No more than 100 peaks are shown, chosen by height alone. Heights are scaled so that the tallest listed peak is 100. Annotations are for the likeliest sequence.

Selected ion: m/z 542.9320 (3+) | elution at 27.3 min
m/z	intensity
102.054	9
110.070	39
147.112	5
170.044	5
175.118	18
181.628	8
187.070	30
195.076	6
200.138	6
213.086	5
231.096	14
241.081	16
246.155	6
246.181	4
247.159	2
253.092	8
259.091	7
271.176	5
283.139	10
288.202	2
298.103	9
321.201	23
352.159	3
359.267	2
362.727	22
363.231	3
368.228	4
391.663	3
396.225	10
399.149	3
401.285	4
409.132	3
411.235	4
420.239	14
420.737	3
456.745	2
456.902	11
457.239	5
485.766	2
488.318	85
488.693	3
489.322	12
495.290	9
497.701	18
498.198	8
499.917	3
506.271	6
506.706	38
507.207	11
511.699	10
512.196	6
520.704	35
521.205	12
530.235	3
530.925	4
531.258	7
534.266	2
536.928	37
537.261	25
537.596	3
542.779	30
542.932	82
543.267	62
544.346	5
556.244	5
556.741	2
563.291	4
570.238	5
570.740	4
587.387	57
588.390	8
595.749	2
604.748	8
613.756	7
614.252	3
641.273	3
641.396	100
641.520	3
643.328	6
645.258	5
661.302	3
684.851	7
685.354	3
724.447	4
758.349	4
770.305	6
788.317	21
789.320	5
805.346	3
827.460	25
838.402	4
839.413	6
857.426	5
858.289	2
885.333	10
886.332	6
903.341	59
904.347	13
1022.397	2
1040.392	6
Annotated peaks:
102.054	a1
110.070	imm. H
175.118	y1
231.096	a2
241.081	b2-H2O
253.092	DH internal
259.091	b2
271.176	y2-NH3
288.202	y2
352.159	DHV internal
362.727	y6^2+
363.231	y6^2+ isotope
401.285	y3
411.235	y7-H2O^2+
420.239	y7^2+
420.737	y7^2+ isotope
456.902	y12^3+
457.239	y12^3+ isotope
488.318	y4
489.322	y4 isotope
499.917	y13^3+
511.699	b9-H2O^2+
512.196	b9-H2O^2+ isotope
520.704	b9^2+
521.205	b9^2+ isotope
536.928	precursor-H2O^3+
537.261	precursor-H2O^3+ isotope
537.596	precursor-H2O^3+ 2nd isotope
542.932	precursor^3+
543.267	precursor^3+ isotope
570.238	b10^2+
570.740	b10^2+ isotope
587.387	y5
588.390	y5 isotope
604.748	b11-H2O^2+
613.756	b11^2+
614.252	b11^2+ isotope
684.851	y12^2+
685.354	y12^2+ isotope
724.447	y6
770.305	b7-H2O
788.317	b7
789.320	b7 isotope
885.333	b8-H2O
886.332	b8-H2O isotope
903.341	b8
904.347	b8 isotope
1022.397	b9-H2O
1040.392	b9
Proposed sequence: EESRGNDDHVSLIR
Confidence in the match: firm
Other possibilities: n/a
Modifications: none | Backbone bonds with an ion: 9 of 13 | Precursor neutral mass: 1625.774 Da | Order taken from the database: S3-D7
Probably co-isolated: EEGEPGQIVK, 2+, precursor 543.28. Ions: y1 147.112, y2 246.181, y3 359.267, y5 544.346, y6 641.396, y8 827.460

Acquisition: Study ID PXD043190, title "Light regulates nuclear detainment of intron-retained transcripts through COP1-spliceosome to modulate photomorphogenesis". Taxonomy: Arabidopsis thaliana. The study asks how light and the E3 ligase COP1 control intron retention and nuclear detainment of intron-retained transcripts through the spliceosome during Arabidopsis seedling photomorphogenesis. For this proteomics part, tagged dominant cop1-6 suppressor proteins (DCS1–DCS6) were immunoprecipitated from overexpression lines, and co-purified proteins were identified to define the DCS interactomes and their links to the spliceosome. Immunoprecipitation of tagged DCS proteins, on-bead Lys-C/trypsin digestion, StageTip cleanup; Easy-nLC 1200 with a 35 cm C18 column, 75 min gradient; Orbitrap Eclipse DDA with HCD fragmentation and ion-trap MS2. Peptides were generated by digestion with trypsin. Fragmentation was done with HCD.